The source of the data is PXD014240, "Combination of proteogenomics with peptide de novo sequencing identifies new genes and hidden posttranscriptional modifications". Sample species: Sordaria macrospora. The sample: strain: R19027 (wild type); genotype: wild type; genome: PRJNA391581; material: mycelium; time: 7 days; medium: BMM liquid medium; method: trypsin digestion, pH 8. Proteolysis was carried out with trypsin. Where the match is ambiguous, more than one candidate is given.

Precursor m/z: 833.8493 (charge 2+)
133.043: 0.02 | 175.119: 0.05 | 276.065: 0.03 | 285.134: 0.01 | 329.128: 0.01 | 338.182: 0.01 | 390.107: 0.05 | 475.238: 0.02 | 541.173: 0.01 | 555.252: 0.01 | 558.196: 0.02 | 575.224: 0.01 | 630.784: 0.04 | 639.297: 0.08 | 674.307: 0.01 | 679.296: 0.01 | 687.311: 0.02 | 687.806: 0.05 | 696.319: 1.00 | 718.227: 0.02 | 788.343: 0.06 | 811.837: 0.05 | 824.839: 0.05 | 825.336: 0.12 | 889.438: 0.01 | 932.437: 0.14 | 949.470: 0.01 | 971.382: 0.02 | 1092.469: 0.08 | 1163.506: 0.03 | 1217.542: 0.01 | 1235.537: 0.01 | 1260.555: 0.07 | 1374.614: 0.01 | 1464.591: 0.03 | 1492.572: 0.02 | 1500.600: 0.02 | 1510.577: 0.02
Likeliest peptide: C[Carbamidomethyl]DNPAC[Carbamidomethyl]PRPTC[Carbamidomethyl]YR (confidence 99%)
Chemical formula: C66H103N23O22S3 | Calculated mass: 1665.6810 Da | Error: +1.8 ppm | Intensity explained: 88% | Bond coverage: 7 of 12 | Organism: Sordaria macrospora | Precursor neutral mass: 1665.684 Da | Order not fixed by the main ion series: C1-D2, P4-A5, P7-R8, P9-C11
Fragment matches: 696.32 (y5), 932.44 (y7-NH3), 825.34 (p-NH3++), 639.30 (y10++), 1092.47 (y8-NH3), 1260.56 (y10-NH3), 687.81 (y11-NH3++), 175.12 (y1), 390.11 (b3), 824.84 (p-H2O++), 630.78 (y10-NH3++), 276.07 (b2), 1163.51 (y9-NH3), 558.20 (b5), 687.31 (y11-H2O++), 971.38 (b8), 1492.57 (b12), 133.04 (a1), 475.24 (y7++), 718.23 (b6), 541.17 (b5-NH3), 329.13 (int. PAC[Carbamidomethyl]), 555.25 (y8++), 949.47 (y7), 1374.61 (y11-NH3), 338.18 (y2)